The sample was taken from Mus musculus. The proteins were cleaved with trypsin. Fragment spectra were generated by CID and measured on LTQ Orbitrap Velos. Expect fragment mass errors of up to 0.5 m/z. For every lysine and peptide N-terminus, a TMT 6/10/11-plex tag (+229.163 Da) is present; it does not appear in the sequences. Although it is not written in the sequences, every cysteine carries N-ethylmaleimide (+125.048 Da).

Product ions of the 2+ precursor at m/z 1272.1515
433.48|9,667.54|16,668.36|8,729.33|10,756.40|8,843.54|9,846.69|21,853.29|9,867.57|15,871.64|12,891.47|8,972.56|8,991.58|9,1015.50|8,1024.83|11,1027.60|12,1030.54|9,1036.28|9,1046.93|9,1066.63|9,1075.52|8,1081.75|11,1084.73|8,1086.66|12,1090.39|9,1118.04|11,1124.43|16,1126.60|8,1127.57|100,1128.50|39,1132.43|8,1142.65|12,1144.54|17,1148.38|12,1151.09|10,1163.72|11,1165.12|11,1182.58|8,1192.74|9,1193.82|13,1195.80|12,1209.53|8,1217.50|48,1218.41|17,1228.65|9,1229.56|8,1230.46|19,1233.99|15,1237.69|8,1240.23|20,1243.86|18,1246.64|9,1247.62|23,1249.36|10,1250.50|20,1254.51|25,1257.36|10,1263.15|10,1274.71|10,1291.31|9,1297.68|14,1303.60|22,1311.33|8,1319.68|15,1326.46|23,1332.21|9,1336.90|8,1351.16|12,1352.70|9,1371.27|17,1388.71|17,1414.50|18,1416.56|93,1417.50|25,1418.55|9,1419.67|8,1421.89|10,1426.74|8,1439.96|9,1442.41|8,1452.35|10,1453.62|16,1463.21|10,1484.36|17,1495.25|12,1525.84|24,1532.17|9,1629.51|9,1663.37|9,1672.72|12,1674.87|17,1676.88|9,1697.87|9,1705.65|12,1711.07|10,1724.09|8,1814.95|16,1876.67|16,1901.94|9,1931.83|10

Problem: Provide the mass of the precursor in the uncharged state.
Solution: Take the m/z, subtract 1.00728, multiply what remains by 2, and you get 2542.288 Da.

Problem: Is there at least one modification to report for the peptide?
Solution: Modifications to report: none.

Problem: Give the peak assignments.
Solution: y(2) at 433.48, y(4) at 667.54, y(6) at 867.57, y(7) at 1030.54, y(8) at 1127.57, y(10) at 1297.68, y(13) at 1525.84, y(14) at 1672.72, b(7) at 1075.52, b(8) at 1132.43, b(9) at 1246.64, b(10) at 1303.60, b(11) at 1416.56, b(13) at 1676.88, b(5)-H2O at 853.29, b(9)-H2O at 1228.65, a(5) at 843.54, precursor-H2O^2 at 1263.15, y(4) isotope at 668.36, y(8) isotope at 1128.50, b(11) isotope at 1417.50

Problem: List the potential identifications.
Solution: GGLWCFGGNGLPYAESFGK 99%

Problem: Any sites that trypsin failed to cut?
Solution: Missed sites: 0.

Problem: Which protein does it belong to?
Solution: Protein SERAC1 (Serac1, Q3U213), residues 247 to 265.